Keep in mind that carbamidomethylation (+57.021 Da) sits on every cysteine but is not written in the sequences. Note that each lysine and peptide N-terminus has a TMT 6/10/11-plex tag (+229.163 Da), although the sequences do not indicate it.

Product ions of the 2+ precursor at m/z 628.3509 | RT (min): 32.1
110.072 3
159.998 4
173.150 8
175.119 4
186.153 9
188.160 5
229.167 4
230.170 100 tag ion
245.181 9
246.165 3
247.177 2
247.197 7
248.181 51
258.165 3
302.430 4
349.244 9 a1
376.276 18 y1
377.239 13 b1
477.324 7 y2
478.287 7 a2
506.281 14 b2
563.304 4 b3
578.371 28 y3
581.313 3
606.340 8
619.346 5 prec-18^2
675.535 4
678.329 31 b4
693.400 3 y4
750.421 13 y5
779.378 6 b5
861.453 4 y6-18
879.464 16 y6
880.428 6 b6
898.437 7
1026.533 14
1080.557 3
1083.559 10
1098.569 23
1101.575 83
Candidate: FEGDTTK
Confidence: confident, 99%
Mods: only the fixed ones
Chemical formula: C50[13C]8H92N10[15N]2O18
Calculated monoisotopic mass: 1254.6862 Da
Error: +0.9 ppm
Explained intensity: 51%
Protein: phosphoglucomutase (alpha-D-glucose-1,6-bisphosphate-dependent) (Synpcc7942_0156, Q31RY1)
Residues: 502-508
Taxon: Synechococcus elongatus
Precursor neutral mass: 1254.687 Da

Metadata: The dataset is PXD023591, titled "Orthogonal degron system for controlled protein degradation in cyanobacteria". The analysed material came from Synechococcus elongatus PCC 7942 = FACHB-805. Experimental condition: strain: PCC 7942; method: TMT labelling, nanoLC-MS/MS Q Exactive HF-X, HCD DDA; mixed conditions: uninduced, 2 h induced, 4 h induced degron system (3 replicates each). Proteolysis was carried out with trypsin.